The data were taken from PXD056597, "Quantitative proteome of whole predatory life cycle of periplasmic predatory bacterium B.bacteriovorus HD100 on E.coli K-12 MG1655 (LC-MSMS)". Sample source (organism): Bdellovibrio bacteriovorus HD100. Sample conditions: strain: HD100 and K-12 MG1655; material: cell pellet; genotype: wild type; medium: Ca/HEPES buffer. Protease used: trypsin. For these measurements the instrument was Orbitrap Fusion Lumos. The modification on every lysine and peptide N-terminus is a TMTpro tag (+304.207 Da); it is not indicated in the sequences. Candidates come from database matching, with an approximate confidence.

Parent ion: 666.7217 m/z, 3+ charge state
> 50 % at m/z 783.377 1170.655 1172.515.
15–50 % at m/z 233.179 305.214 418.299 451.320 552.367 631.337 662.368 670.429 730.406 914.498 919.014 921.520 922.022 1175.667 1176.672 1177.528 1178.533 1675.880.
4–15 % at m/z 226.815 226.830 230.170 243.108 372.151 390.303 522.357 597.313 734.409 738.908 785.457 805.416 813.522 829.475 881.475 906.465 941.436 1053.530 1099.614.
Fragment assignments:
y1 +K 451.320
y2 +A 522.357
b10++ 738.908
b10-NH3++ 730.406
cleaved tag 305.214
Putative IDs:
1. VLTREEEMALAK [toss-up]
Measured neutral mass: 1997.143 Da